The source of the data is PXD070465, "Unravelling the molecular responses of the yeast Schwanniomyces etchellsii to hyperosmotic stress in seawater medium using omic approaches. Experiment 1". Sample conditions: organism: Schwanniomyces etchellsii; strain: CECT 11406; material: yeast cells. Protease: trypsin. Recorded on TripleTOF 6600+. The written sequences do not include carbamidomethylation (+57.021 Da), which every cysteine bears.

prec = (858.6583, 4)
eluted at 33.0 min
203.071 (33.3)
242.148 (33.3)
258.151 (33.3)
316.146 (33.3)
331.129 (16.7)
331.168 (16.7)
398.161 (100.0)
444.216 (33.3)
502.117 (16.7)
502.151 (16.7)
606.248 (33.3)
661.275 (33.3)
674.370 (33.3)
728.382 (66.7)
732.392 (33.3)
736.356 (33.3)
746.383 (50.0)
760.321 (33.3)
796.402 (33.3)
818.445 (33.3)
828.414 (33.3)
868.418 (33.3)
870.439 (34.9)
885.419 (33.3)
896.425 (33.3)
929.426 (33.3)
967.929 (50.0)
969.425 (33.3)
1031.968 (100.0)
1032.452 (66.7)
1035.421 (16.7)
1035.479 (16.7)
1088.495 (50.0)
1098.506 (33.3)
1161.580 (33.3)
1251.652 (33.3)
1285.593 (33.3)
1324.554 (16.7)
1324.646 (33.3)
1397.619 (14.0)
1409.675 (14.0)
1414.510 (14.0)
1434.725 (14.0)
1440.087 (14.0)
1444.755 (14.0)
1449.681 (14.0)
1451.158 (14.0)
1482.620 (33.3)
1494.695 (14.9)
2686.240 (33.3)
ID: WSYPLVPDANLLEDTEYTYESNHIYKDR
Conf.: 60%
Not ruled out: another sequence or form [40%]
Measured neutral mass: 3430.604 Da
Ion assignments: [(728.382, "b6-H2O"), (746.383, "b6"), (1031.968, "y16 2+"), (1088.495, "y17 2+"), (1161.580, "y9"), (1324.646, "y10"), (1449.681, "y24 2+"), (2686.240, "y22")]